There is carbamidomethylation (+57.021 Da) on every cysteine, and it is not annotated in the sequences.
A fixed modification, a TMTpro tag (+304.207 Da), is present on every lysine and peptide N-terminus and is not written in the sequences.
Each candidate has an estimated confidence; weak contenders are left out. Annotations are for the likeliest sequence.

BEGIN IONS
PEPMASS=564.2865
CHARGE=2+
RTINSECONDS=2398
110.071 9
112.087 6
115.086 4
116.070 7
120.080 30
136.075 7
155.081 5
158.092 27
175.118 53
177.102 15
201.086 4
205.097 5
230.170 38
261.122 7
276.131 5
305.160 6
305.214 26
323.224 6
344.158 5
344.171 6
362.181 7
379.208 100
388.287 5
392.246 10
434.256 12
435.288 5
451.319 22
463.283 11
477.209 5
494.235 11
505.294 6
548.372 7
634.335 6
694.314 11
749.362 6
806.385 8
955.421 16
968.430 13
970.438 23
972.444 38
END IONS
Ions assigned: {"175.12": "y1", "379.21": "y3", "494.24": "y4", "694.31": "y6", "434.26": "b1", "505.29": "b2", "634.34": "b3", "749.36": "b4", "806.39": "b5", "158.09": "y1-NH3", "305.16": "y2-NH3", "362.18": "y3-NH3", "477.21": "y4-NH3", "177.10": "int. GF-CO", "201.09": "int. AE", "205.10": "int. GF", "112.09": "immonium R-NH3", "120.08": "immonium F", "305.21": "cleaved tag"}
Matches:
- EAEDGFR (prob. 99%)
Modifications: only the fixed ones
Elemental formula: C42[13C]7H75N11[15N]2O17
Monoisotopic mass: 1126.5579 Da
Error: +0.4 ppm
Backbone bonds with an ion: 6 of 6
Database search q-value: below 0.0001
Residues the ladder does not order: none

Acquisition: The sample was sourced from Mus musculus. Sample conditions: material: chondrocytes; extract: total protein (unenriched); fraction: 06. Digest: trypsin. The instrument used was Orbitrap Fusion Lumos.